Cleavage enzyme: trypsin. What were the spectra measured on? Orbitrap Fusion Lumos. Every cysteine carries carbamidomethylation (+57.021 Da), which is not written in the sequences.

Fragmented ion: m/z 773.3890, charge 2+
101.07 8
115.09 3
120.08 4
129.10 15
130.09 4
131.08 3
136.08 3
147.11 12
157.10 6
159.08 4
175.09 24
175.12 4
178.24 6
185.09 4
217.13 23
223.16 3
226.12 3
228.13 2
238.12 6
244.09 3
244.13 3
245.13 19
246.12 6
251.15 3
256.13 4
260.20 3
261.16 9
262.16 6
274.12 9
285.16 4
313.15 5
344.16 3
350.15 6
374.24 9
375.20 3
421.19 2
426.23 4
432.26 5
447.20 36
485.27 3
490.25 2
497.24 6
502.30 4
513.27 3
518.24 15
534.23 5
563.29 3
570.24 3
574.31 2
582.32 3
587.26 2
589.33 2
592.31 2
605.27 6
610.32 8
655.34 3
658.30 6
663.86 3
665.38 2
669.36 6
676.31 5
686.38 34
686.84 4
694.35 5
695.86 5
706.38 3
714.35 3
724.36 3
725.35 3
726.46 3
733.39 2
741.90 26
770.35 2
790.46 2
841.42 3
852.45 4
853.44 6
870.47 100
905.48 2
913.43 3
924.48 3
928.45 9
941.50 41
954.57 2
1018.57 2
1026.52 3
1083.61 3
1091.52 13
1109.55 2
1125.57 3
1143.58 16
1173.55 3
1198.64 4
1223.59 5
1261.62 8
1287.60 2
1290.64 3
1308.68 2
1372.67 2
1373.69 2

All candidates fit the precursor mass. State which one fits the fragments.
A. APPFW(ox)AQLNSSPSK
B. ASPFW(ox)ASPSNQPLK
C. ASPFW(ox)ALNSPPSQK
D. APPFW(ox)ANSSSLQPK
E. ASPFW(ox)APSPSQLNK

The answer is E, ASPFW(ox)APSPSQLNK. Per candidate, the matched b and y ions number 1 for A, 12 for B, 10 for C, 1 for D and 15 for E.

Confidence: strong
Interpreted peaks:
  101.07 imm. Q
  120.08 imm. F
  129.10 y1-H2O+
  130.09 y1-NH3+
  131.08 a2+
  147.11 y1+
  157.10 SP-CO internal
  159.08 b2+
  185.09 SP internal
  217.13 PF-CO internal
  228.13 a3+
  238.12 b3-H2O+
  244.13 y2-NH3+
  245.13 PF internal
  246.12 W(ox)A-CO internal
  256.13 b3+
  261.16 y2+
  274.12 W(ox)A internal
  313.15 PSQ internal
  350.15 FW(ox) internal
  374.24 y3+
  421.19 FW(ox)A internal
  426.23 PSQL internal
  447.20 PFW(ox) internal
  485.27 y4-NH3+
  497.24 PSPSQ internal
  502.30 y4+
  518.24 PFW(ox)A internal
  534.23 SPFW(ox) internal
  563.29 y10-H2O++
  587.26 b5-H2O+
  589.33 y5+
  605.27 b5+
  610.32 PSPSQL internal
  658.30 b6-H2O+
  669.36 y6-NH3+
  676.31 b6+
  686.38 y6+
  694.35 y12++
  852.45 y8-H2O+
  853.44 y8-NH3+
  870.47 y8+
  924.48 y9-NH3+
  941.50 y9+
  1125.57 y10-H2O+
  1143.58 y10+
  1290.64 y11+